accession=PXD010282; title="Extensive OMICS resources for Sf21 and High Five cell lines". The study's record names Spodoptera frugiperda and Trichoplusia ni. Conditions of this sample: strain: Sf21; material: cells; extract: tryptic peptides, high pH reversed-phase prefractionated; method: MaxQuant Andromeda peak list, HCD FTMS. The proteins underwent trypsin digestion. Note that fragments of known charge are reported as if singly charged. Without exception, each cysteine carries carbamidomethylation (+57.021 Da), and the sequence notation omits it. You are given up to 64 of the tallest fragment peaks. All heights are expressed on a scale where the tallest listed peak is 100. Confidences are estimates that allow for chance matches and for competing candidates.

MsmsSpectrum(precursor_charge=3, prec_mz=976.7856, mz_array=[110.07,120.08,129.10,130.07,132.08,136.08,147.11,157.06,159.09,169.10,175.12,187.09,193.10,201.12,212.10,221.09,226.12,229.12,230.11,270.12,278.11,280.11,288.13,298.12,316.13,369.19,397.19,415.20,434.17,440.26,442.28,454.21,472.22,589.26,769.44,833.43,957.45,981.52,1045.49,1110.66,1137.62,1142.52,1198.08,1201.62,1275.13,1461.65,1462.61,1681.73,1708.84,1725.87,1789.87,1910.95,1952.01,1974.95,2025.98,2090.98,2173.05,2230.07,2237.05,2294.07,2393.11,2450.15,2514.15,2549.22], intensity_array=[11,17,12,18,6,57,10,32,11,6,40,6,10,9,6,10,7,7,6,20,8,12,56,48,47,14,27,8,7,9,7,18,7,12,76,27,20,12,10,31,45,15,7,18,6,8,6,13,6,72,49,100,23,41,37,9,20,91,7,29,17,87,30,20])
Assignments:
m/z 120.08: imm F
m/z 136.08: imm Y
m/z 159.09: imm W
m/z 175.12: y1
m/z 278.11: internal GYG
m/z 288.13: a2
m/z 298.12: b2-H2O
m/z 316.13: b2
m/z 369.19: internal DRP
m/z 397.19: b3-H2O
m/z 415.20: b3
m/z 442.28: y4
m/z 454.21: b4-H2O
m/z 472.22: b4
m/z 589.26: internal PNYVD
m/z 769.44: y7-CH4SO
m/z 833.43: y7
m/z 981.52: y9-CH4SO
m/z 1137.62: y10-CH4SO
m/z 1201.62: y10
m/z 1725.87: y15-CH4SO
m/z 1789.87: y15
m/z 1910.95: y17-CH4SO
m/z 1974.95: y17
m/z 2025.98: y18-CH4SO
m/z 2173.05: y19-CH4SO
m/z 2230.07: y20-CH4SO
m/z 2237.05: y19
m/z 2294.07: y20
m/z 2450.15: y22-CH4SO
m/z 2514.15: y22
m/z 2549.22: y23-CH4SO
Possible sequences:
1. EWVGYGFN(deam)GQPNYVDRPDFPM(ox)PAVR (0.95)
PTMs: deamidation on N8 and oxidation on M21; Molecular formula: C134H186N34O39S; Precursor mass error: +0.4 ppm; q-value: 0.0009; Source protein: Cytochrome c oxidase subunit 4 (LOC118277424, A0A2H1W2G2); Position in protein: 37-61; Species: Spodoptera frugiperda; Observed mass: 2927.335 Da; Stretches of unproven order: E1-W2, F7-N8, G9-Q10, P11-D15, R16-D18, F19-M21, P22-V24